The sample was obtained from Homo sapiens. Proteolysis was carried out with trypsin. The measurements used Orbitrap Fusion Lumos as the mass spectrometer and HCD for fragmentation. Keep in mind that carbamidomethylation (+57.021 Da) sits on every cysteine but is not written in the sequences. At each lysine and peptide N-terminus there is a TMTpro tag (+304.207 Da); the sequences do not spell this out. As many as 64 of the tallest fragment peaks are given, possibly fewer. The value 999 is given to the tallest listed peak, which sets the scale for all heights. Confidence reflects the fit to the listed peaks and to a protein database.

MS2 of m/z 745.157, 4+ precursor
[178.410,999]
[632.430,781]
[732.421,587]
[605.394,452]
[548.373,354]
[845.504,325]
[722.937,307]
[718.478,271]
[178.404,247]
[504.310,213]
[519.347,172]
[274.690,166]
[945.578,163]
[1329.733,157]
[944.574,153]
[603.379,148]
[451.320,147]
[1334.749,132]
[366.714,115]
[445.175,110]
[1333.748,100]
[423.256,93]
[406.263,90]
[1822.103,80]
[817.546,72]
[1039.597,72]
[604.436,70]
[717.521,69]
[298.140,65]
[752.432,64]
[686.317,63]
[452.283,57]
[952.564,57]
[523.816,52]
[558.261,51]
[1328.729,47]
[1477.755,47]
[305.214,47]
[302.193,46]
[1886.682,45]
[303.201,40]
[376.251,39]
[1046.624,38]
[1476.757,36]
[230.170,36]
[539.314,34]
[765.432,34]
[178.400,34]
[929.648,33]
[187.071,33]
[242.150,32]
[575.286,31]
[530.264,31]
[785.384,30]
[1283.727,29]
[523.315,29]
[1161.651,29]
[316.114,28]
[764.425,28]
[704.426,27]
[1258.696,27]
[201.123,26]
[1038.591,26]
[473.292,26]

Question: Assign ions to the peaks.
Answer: 274.690 y2²⁺ | 298.140 int(EPA) | 303.201 y3²⁺ | 305.214 intact tag | 316.114 int(GEE) | 376.251 b1 | 445.175 int(PAEM[Oxidation]) | 451.320 y1 | 504.310 b2 | 548.373 y2 | 558.261 int(PAEM[Oxidation]I) | 603.379 b3 | 605.394 y3 | 686.317 int(PAEM[Oxidation]IQ) | 704.426 a4 | 718.478 y4 | 732.421 b4 | 817.546 y5 | 845.504 b5 | 944.574 b6 | 945.578 b6 iso1

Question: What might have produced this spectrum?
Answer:
1) AQVEIVTDGEEPAEM[Oxidation]IQVLGPK (firm, 98%)